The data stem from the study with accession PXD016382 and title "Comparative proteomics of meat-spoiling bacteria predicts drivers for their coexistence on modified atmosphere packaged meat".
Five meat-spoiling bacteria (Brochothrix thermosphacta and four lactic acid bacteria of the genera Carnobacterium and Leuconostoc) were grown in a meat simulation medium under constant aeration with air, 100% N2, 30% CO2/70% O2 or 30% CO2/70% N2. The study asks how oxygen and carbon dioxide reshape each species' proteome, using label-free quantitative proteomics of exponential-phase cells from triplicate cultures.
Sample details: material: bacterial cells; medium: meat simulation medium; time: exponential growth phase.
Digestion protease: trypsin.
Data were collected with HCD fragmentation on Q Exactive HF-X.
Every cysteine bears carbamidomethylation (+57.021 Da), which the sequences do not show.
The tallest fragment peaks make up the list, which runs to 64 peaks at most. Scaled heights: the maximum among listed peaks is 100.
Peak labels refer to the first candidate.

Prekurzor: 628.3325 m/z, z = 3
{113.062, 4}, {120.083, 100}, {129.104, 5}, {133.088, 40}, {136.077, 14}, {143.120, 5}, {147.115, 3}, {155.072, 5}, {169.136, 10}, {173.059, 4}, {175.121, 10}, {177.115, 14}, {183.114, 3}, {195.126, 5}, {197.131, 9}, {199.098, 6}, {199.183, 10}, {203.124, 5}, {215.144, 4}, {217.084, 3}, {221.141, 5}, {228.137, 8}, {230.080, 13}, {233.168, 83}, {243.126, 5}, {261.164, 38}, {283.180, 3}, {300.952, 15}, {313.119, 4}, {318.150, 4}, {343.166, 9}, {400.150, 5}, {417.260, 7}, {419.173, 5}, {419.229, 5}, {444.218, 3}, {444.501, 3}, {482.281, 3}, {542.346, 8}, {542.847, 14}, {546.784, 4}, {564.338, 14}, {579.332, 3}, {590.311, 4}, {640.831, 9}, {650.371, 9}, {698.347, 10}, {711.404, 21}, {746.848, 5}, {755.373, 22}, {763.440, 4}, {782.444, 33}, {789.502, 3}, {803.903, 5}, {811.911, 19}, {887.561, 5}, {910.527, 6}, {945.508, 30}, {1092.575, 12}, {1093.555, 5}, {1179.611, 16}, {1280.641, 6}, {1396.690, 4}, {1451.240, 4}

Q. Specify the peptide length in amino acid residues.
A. A total of 15 residues.

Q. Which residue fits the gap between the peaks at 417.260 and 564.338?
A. gap=147.078; residue=phenylalanine (F); residue mass=147.068

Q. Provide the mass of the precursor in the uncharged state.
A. 1881.976 Da, where the mass equals 3 times (m/z − 1.00728).

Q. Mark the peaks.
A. 120.083 (imm(F)), 233.168 (a2), 261.164 (b2), 782.444 (y6), 945.508 (y7), 755.373 (y12^2), 711.404 (y5), 811.911 (y13^2), 1179.611 (y9), 564.338 (y4), 136.077 (imm(Y)), 230.080 (int(ND)), 1092.575 (y8), 175.121 (y1), 698.347 (y11^2), 343.166 (int(IND)), 640.831 (y10^2), 228.137 (int(IN)), 417.260 (y3), 1280.641 (y10), 746.848 (y12-17^2), 590.311 (y9^2), 546.784 (y8^2), 444.218 (int(INDT)), 217.084 (int(DT))

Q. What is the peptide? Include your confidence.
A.
* FLINDTSFYAFFNKR [very strong]

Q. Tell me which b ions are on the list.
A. b2.

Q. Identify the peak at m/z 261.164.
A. The ion at m/z 261.164 is b2, corresponding to the first 2 residues (FL), charge 1+.